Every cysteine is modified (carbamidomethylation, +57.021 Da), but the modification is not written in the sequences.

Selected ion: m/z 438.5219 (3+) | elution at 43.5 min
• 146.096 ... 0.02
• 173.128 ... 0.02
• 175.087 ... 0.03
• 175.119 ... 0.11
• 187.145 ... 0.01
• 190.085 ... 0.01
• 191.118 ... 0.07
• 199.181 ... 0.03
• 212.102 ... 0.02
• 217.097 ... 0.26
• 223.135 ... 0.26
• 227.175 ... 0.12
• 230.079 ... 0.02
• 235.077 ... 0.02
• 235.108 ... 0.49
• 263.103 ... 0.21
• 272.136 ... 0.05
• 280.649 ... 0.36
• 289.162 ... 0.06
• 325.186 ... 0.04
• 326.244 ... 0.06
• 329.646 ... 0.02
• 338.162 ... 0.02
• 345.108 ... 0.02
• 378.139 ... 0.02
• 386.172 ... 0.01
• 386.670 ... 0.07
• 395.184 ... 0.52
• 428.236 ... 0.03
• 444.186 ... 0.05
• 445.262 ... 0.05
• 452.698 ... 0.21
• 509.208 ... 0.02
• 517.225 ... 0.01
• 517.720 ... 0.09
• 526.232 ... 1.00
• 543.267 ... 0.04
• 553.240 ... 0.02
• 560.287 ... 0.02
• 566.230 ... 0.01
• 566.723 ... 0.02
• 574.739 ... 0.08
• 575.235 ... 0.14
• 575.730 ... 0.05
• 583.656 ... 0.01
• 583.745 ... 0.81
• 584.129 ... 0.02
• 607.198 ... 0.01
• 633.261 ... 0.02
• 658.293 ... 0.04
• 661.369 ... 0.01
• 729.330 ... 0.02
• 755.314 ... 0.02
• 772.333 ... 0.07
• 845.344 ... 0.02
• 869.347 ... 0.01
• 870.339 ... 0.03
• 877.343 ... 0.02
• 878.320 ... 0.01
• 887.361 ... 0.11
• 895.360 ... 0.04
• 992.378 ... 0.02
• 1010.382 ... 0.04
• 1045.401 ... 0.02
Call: FDFDNDDRNR
Assignment confidence: 99%
Elemental formula: C54H76N18O21
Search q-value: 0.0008
Taxon: Ramazzottius varieornatus
Observed mass: 1312.544 Da
Termini: one end was not made by the enzyme
Order not shown by the fragments: none
Identified fragments:
526.232,y8²⁺
583.745,y9²⁺
395.184,y6²⁺
235.108,a2
280.649,y4²⁺
223.135,y3²⁺
452.698,y7²⁺
263.103,b2
575.235,y9-NH3²⁺
887.361,y7-NH3
175.119,y1
517.720,y8-NH3²⁺
574.739,y9-H2O²⁺
386.670,y6-NH3²⁺
772.333,y6-NH3
289.162,y2
272.136,y2-NH3
445.262,y3
444.186,y7-NH3²⁺
543.267,y4-NH3
658.293,y5-NH3
428.236,y3-NH3
230.079,DN internal
338.162,y5²⁺
560.287,y4
329.646,y5-NH3²⁺
517.225,y8-H2O²⁺

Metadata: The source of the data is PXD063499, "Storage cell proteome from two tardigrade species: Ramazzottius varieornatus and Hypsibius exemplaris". Species in the dataset: Ramazzottius varieornatus and Hypsibius exemplaris. Sample conditions: material: storage cells; treatment: starved 48 h. Digestion enzyme: trypsin. Run on Orbitrap Exploris 480, fragmented with HCD.